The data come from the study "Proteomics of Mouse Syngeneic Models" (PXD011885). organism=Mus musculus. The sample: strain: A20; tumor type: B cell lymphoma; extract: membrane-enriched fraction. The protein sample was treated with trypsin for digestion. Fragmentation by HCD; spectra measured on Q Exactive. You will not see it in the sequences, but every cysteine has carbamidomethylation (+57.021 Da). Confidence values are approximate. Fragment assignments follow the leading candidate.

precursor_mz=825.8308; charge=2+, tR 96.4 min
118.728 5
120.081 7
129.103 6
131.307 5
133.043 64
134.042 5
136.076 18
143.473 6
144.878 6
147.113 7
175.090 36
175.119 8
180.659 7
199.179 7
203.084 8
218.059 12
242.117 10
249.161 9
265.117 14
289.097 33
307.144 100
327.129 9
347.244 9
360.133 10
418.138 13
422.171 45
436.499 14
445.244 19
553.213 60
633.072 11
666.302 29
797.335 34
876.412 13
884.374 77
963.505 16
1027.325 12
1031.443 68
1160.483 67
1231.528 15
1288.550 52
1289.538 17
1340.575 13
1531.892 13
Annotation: 147.11: y1+; 307.14: y2+; 422.17: y3+; 553.21: y4+; 666.30: y5+; 797.34: y6+; 884.37: y7+; 1031.44: y8+; 1160.48: y9+; 1231.53: y10+; 1288.55: y11+; 203.08: b2+; 129.10: y1-H2O+; 175.09: a2+; 218.06: CG internal; 289.10: ACG internal; 360.13: ACGA internal; 418.14: CGAE internal; 120.08: imm. F; 133.04: imm. C(cam)
Possible identities:
1. MACGAEFSMLMDCK | 99%
Calculated monoisotopic mass: 1649.6380 Da | Error: +5.5 ppm | Share of listed intensity explained: 75% | Bonds covered: 12 of 13 | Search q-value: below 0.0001 | Organism: Mus musculus | Stretches of unproven order: M1-A2